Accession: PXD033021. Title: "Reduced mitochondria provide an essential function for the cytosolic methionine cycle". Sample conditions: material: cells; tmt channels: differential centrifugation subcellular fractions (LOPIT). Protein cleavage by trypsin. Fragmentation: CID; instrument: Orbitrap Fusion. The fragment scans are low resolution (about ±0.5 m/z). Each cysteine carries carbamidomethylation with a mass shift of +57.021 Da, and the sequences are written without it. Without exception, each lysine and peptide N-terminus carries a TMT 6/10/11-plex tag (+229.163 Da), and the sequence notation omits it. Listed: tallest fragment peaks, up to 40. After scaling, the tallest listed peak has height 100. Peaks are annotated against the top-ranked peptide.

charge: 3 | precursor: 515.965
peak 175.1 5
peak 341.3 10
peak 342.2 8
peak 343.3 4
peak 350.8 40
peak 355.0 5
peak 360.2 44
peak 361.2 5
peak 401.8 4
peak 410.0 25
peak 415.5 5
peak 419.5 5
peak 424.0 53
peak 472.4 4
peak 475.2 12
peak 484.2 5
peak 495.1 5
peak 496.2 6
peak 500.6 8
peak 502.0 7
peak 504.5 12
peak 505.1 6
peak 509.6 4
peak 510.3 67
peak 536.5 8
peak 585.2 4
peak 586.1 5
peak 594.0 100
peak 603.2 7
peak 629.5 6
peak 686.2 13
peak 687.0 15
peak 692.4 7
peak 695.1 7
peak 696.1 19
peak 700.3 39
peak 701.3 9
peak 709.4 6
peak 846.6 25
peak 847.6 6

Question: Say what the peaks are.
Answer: 175.1 is y1, 360.2 is y3, 475.2 is y4, 603.2 is y5, 700.3 is y6, 350.8 is y6++, 709.4 is b4, 846.6 is b5, 424.0 is b5++, 472.4 is b6++, 536.5 is b7++, 594.0 is b8++, 629.5 is b9++, 686.2 is b10++, 692.4 is b4-NH3, 361.2 is y3 M+1, 701.3 is y6 M+1, 847.6 is b5 M+1

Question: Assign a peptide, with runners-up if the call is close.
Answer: RPIIHPQDANR - very strong, 99%

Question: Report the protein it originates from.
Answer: Narbonolide/10-deoxymethynolide synthase PikA1 (PAPYR_8948, A0ABQ8U9J5), residues 7053 to 7063.

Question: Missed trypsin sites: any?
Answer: No missed cleavages.

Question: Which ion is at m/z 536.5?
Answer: The ion at m/z 536.5 is b7++, corresponding to the first 7 residues (RPIIHPQ), charge 2+.

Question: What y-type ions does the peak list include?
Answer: y1, y3, y4, y5 and y6.